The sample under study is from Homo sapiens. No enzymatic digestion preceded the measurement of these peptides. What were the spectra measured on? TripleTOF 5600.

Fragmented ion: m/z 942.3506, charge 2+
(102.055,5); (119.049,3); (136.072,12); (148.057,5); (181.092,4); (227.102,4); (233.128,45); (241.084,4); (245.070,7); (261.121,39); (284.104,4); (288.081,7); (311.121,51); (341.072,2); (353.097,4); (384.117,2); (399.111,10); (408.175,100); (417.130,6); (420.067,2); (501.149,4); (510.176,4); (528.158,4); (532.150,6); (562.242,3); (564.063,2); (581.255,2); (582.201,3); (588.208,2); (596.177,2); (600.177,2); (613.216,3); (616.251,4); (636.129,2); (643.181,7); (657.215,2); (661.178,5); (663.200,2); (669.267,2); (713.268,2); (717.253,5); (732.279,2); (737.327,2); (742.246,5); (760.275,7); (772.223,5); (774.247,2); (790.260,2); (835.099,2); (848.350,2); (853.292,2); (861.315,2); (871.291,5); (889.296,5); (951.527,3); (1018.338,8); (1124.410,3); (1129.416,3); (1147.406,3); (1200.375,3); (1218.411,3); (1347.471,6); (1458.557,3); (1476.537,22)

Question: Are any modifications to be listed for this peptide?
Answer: Modifications to report: none.

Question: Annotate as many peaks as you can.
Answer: imm. E at 102.06, imm. Y at 136.07, y1 at 148.06, internal EP at 227.10, internal PY-CO at 233.13, b2 at 245.07, internal PY at 261.12, internal DGD at 288.08, y2 at 311.12, b4-H2O at 399.11, y3 at 408.18, b4 at 417.13, b5 at 532.15, b6-H2O at 643.18, b6 at 661.18, y6 at 737.33, b7-H2O at 742.25, b7 at 760.28, y7-H2O at 848.35, a8 at 861.32, b8-H2O at 871.29, b8 at 889.30, b9 at 1018.34, y9 at 1124.41, b10-H2O at 1129.42, b10 at 1147.41, b11-H2O at 1200.38, b11 at 1218.41, b12 at 1347.47, b13-H2O at 1458.56, b13 at 1476.54

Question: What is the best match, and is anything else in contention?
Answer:
  DEDGDEVEEEAEEPYE 99%

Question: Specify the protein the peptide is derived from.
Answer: Amyloid-beta precursor protein (APP, P05067), residues 248 to 263.

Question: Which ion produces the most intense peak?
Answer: The signal at m/z 408.175 corresponds to y3, namely the last 3 residues (PYE), charge 1+.

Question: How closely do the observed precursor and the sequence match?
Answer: Calculated m/z 942.3449 implies an error of +6.1 ppm.